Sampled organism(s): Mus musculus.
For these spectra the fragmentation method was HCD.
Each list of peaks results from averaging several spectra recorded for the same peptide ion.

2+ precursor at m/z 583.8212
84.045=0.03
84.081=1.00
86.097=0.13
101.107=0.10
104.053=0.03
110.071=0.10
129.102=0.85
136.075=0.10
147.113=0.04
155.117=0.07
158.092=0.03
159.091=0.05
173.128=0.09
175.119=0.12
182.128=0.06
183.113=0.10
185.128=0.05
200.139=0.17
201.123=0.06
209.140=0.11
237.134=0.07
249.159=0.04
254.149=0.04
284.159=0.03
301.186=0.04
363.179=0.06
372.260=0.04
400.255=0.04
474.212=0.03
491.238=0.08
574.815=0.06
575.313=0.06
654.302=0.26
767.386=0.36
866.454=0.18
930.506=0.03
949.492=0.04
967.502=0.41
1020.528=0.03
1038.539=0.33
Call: KATVLYQGMR
P(correct): 0.99
Theoretical neutral mass: 1165.6278 Da; Intensity explained: 73%; Protein match: Beta-2-glycoprotein 1 (Apoh, Q01339); Residues: 270-279; Organism: Mus musculus
Ion assignments: 84.081 (imm. K-NH3); 967.502 (y8); 767.386 (y6); 1038.539 (y9); 654.302 (y5); 866.454 (y7); 200.139 (b2); 86.097 (imm. L/I); 175.119 (y1); 101.107 (a1); 183.113 (b2-NH3); 136.075 (imm. Y); 173.128 (internal TV-CO); 491.238 (y4); 575.313 (precursor-H2O 2+ 13C); 182.128 (b2-H2O); 201.123 (internal TV); 363.179 (y3); 574.815 (precursor-H2O 2+); 372.260 (a4); 301.186 (b3); 400.255 (b4); 949.492 (y8-H2O); 84.045 (imm. Q-NH3); 158.092 (y1-NH3); 474.212 (y4-NH3); 1020.528 (y9-H2O); 104.053 (imm. M); 284.159 (b3-NH3)